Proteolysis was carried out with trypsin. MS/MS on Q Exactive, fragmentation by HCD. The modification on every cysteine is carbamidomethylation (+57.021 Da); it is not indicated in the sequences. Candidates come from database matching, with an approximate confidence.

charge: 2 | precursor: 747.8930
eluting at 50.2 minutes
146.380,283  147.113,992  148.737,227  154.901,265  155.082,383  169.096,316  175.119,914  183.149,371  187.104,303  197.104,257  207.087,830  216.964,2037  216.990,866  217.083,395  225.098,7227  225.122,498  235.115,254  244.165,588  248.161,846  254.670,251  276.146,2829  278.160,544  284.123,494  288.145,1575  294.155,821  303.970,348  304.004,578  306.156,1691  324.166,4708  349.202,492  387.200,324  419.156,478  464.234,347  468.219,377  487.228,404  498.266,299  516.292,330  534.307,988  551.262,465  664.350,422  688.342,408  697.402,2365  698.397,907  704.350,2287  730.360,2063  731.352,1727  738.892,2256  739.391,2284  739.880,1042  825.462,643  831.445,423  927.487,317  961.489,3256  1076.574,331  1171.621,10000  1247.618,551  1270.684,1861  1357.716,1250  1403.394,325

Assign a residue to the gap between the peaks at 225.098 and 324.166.
Gap of 99.068 observed, consistent with residue mass 99.068 for valine (V).

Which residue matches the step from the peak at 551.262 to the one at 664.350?
Here the gap is 113.088, a match for leucine or isoleucine (L/I) with its residue mass of 113.084.

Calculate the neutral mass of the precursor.
First m/z − 1.00728, then × 2: 1493.771 Da.

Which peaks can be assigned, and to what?
147.113 (y1) | 248.161 (y2) | 464.234 (y4) | 551.262 (y5) | 664.350 (y6) | 961.489 (y9) | 1171.621 (y11) | 1270.684 (y12) | 1357.716 (y13) | 225.098 (b2) | 324.166 (b3) | 534.307 (b5) | 831.445 (b8) | 1247.618 (b12) | 207.087 (b2-H2O) | 306.156 (b3-H2O) | 516.292 (b5-H2O) | 197.104 (a2) | 738.892 (prec-H2O^2) | 739.391 (prec-NH3^2) | 169.096 (int. PA) | 217.083 (int. SE)

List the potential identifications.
{"HSVPLPAELSSETK": "almost certain, 99%"}

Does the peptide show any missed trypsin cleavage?
The peptide contains none.